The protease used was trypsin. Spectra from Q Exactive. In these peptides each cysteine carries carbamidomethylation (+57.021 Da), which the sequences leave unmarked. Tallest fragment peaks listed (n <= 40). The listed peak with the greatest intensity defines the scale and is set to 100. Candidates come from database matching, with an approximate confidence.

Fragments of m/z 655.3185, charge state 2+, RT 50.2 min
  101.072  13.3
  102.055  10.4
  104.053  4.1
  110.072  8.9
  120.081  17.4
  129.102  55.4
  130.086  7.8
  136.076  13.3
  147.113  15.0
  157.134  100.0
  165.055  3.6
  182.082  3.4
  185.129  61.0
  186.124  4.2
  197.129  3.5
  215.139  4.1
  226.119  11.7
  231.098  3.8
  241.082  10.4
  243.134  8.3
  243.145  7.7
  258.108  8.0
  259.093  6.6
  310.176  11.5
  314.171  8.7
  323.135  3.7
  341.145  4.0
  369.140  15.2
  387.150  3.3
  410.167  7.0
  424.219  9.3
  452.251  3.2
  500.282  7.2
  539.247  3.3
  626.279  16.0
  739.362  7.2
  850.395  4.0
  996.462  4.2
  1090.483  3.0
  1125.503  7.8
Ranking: {"ALEEQLSDNKY": "99%"}
Monoisotopic mass: 1308.6198 Da
Precursor error: +2.0 ppm
Share of listed intensity explained: 68%
Bond coverage: 8 of 10
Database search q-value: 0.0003
Termini: one end was not made by the enzyme
Order taken from the database: A1-L2, E4-Q5
What each peak is:
157.134  a2
185.129  b2
626.279  y5
369.140  EEQ-18 internal
101.072  imm Q
136.076  imm Y
310.176  y2
241.082  EE-18 internal
102.055  imm E
424.219  y3
314.171  b3
243.134  LE internal
258.108  EQ internal
1125.503  y9
243.145  NK internal
739.362  y6
259.093  EE internal
996.462  y8
215.139  LE-28 internal
850.395  y7-17
231.098  EE-28 internal
182.082  y1
387.150  EEQ internal
539.247  y4